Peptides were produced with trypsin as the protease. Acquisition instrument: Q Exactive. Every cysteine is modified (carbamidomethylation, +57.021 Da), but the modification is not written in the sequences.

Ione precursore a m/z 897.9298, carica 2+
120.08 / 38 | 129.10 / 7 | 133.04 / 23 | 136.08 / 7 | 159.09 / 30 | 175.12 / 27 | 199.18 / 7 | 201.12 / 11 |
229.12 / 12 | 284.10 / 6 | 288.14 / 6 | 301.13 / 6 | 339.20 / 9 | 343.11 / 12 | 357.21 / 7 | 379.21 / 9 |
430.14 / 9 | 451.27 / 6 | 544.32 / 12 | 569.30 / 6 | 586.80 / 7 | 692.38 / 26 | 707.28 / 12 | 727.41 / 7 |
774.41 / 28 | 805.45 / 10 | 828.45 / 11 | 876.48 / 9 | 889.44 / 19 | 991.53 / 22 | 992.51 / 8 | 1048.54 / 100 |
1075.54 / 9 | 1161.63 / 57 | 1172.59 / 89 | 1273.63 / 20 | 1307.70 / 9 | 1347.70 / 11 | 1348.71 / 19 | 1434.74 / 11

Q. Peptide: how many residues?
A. Number of residues: 14.

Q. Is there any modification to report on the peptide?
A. No reportable modification.

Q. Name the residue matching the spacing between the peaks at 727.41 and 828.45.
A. A residue mass of 101.05, that of threonine (T), matches the observed gap of 101.04.

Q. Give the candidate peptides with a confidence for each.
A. EACSWLGYTYLYIR 99%

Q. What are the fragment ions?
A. y8 at 1048.54, y9 at 1161.63, immonium W at 159.09, y1 at 175.12, immonium C(cam) at 133.04, y7 at 991.53, b3-H2O at 343.11, y10 at 1347.70, y11 at 1434.74, y6 at 828.45, b4-H2O at 430.14, y5 at 727.41, immonium Y at 136.08, y3 at 451.27